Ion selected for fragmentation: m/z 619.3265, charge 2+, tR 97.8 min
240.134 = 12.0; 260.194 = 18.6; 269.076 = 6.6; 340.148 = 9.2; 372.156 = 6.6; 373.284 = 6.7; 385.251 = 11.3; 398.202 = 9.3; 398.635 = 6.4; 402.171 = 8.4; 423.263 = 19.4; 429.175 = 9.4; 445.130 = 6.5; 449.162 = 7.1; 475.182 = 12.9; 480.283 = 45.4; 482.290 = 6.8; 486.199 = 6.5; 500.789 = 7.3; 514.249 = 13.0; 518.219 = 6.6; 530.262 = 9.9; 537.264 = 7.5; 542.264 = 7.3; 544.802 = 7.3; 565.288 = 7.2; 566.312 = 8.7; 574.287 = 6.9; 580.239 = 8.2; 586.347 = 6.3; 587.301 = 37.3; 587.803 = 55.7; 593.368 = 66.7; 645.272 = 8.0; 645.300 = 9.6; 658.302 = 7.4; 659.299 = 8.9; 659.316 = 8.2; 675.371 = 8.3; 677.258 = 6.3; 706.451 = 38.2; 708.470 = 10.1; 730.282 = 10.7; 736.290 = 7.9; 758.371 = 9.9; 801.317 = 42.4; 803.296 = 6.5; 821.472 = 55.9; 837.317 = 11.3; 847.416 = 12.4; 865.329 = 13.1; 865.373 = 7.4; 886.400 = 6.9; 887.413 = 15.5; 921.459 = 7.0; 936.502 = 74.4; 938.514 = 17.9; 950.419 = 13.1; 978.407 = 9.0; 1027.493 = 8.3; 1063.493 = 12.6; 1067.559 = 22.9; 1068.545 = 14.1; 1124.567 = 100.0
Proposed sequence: LGMDDILGYLK
Confidence: almost certain
Could also be: none in contention
Mods: none
Calculated monoisotopic mass: 1236.6424 Da
Precursor mass error: -3.2 ppm
Intensity explained: 44%
Bonds covered: 9 of 10
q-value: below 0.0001
Protein: Dolichol-phosphate mannosyltransferase (dpm1, O14466)
Location: 218-228
Species: Schizosaccharomyces pombe
Measured neutral mass: 1236.638 Da
Stretches of unproven order: L10-K11
Fragment assignments:
240.134 = 12.0 [?]; 260.194 = 18.6 [y2]; 269.076 = 6.6 [?]; 340.148 = 9.2 [?]; 372.156 = 6.6 [?]; 373.284 = 6.7 [?]; 385.251 = 11.3 [?]; 398.202 = 9.3 [?]; 398.635 = 6.4 [?]; 402.171 = 8.4 [?]; 423.263 = 19.4 [y3]; 429.175 = 9.4 [?]; 445.130 = 6.5 [?]; 449.162 = 7.1 [?]; 475.182 = 12.9 [?]; 480.283 = 45.4 [y4]; 482.290 = 6.8 [?]; 486.199 = 6.5 [?]; 500.789 = 7.3 [?]; 514.249 = 13.0 [?]; 518.219 = 6.6 [?]; 530.262 = 9.9 [?]; 537.264 = 7.5 [?]; 542.264 = 7.3 [?]; 544.802 = 7.3 [?]; 565.288 = 7.2 [?]; 566.312 = 8.7 [?]; 574.287 = 6.9 [?]; 580.239 = 8.2 [?]; 586.347 = 6.3 [?]; 587.301 = 37.3 [?]; 587.803 = 55.7 [?]; 593.368 = 66.7 [y5]; 645.272 = 8.0 [?]; 645.300 = 9.6 [b6]; 658.302 = 7.4 [?]; 659.299 = 8.9 [?]; 659.316 = 8.2 [?]; 675.371 = 8.3 [?]; 677.258 = 6.3 [?]; 706.451 = 38.2 [y6]; 708.470 = 10.1 [?]; 730.282 = 10.7 [?]; 736.290 = 7.9 [?]; 758.371 = 9.9 [b7]; 801.317 = 42.4 [?]; 803.296 = 6.5 [?]; 821.472 = 55.9 [y7]; 837.317 = 11.3 [?]; 847.416 = 12.4 [?]; 865.329 = 13.1 [?]; 865.373 = 7.4 [?]; 886.400 = 6.9 [?]; 887.413 = 15.5 [?]; 921.459 = 7.0 [?]; 936.502 = 74.4 [y8]; 938.514 = 17.9 [?]; 950.419 = 13.1 [?]; 978.407 = 9.0 [?]; 1027.493 = 8.3 [?]; 1063.493 = 12.6 [?]; 1067.559 = 22.9 [y9]; 1068.545 = 14.1 [?]; 1124.567 = 100.0 [y10]

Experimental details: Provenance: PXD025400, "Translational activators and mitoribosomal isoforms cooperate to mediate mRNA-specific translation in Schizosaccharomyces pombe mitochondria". The analysed material came from Schizosaccharomyces pombe 927. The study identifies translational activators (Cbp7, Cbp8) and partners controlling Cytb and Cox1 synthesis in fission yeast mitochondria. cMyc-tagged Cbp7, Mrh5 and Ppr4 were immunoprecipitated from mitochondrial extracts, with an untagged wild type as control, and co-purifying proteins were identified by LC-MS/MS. Conditions of this sample: material: mitochondria; extract: anti-cMyc immunoprecipitate. Digestion: trypsin. MS used: timsTOF Pro.